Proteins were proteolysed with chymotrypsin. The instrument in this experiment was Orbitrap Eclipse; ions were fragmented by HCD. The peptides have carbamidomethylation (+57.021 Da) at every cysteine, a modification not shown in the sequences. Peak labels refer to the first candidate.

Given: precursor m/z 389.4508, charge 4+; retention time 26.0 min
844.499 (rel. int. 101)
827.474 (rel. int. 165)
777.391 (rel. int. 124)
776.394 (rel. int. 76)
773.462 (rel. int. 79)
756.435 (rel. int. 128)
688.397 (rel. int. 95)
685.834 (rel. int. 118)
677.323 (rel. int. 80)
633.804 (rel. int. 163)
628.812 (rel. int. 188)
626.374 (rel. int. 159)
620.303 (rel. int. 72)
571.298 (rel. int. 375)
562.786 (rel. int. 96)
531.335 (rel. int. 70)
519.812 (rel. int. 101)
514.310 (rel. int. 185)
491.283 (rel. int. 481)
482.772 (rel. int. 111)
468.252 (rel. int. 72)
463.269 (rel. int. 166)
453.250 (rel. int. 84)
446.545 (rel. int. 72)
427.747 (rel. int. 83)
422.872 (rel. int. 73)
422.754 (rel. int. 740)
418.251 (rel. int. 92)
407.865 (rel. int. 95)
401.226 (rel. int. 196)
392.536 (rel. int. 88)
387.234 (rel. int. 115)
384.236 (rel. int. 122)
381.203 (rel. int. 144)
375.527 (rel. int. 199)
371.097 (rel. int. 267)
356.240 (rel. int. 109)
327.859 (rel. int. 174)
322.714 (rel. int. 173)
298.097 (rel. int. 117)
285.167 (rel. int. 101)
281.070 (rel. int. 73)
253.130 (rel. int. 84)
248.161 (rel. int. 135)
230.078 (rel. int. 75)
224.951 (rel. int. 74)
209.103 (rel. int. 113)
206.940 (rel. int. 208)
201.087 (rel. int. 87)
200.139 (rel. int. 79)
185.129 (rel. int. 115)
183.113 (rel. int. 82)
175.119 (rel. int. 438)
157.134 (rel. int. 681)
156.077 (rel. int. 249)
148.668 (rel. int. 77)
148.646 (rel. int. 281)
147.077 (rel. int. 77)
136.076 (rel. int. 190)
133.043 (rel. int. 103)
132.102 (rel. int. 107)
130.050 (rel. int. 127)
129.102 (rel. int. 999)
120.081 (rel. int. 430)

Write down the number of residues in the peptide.
The peptide has 13 residues.

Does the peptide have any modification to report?
No.

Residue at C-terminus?
R, arginine.

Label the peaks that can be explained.
Imm-C(cam) 133.043, a2 157.134, y1 175.119, b2 185.129, internal-AE 201.087, internal-HA 209.103, internal-ND 230.078, internal-CH 298.097, y5++ 322.714, y8+++ 327.859, y9+++ 381.203, y6++ 387.234, y3-NH3 401.226, y3 418.251, y7++ 422.754, y8-NH3++ 482.772, y8++ 491.283, y4-NH3 514.310, y4 531.335, y9-NH3++ 562.786, y9++ 571.298, y10-NH3++ 620.303, y10++ 628.812, y11-NH3++ 677.323, y11++ 685.834, y6-NH3 756.435, y6 773.462, y7-NH3 827.474, y7 844.499

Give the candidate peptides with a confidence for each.
ALNDCHAEIISRR
Estimated confidence: 99%

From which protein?
Double-stranded RNA-specific editase 1 (ADARB1, P78563), residues 389 to 401.

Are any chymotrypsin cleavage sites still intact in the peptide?
Yes, 1; the enzyme did not cut after L2.

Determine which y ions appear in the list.
y1, y3, y4, y5, y6, y7, y8, y9, y10 and y11.